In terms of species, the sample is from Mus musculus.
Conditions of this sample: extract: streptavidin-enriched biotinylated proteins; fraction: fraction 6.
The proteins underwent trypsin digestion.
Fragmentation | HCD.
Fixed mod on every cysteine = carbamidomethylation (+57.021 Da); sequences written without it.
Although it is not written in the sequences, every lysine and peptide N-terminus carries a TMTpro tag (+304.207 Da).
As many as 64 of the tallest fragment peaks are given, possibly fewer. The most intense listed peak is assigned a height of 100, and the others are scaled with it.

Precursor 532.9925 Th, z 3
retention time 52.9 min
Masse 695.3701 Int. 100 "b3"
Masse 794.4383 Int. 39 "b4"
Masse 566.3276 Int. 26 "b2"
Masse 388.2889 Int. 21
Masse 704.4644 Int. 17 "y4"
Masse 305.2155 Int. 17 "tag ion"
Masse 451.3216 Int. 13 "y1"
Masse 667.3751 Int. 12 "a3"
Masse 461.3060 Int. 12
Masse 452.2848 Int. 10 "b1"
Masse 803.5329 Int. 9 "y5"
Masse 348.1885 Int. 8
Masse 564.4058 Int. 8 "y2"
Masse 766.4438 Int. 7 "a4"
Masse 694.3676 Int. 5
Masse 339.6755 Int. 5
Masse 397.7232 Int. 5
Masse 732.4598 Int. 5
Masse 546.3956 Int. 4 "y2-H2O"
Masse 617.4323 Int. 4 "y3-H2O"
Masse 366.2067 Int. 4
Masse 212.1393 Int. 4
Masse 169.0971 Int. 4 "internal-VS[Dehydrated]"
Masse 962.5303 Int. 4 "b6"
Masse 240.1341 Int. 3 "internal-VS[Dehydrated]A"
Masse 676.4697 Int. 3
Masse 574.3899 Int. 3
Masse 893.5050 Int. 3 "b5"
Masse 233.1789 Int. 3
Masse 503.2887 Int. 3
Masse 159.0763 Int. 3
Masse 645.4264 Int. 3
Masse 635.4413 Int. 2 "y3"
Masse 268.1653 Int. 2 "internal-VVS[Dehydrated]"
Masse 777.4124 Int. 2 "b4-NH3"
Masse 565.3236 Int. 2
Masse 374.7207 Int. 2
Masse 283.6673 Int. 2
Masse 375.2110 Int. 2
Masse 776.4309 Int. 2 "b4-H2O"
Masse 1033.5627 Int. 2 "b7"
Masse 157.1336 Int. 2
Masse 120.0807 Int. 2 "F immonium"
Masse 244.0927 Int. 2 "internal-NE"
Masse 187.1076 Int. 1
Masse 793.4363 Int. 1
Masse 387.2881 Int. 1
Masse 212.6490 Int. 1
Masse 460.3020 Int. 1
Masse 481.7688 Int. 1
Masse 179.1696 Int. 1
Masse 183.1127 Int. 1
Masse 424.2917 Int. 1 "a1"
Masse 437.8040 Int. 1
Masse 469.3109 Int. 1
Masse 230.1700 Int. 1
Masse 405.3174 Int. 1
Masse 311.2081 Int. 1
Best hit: FNEVVS[Dehydrated]ALK (very likely)
Modifications: dehydration on S6
Error: +1.5 ppm
Intensity explained: 73%
Protein: Unconventional myosin-VI (Myo6, Q64331)
Taxon: Mus musculus
Order not fixed by the main ion series: none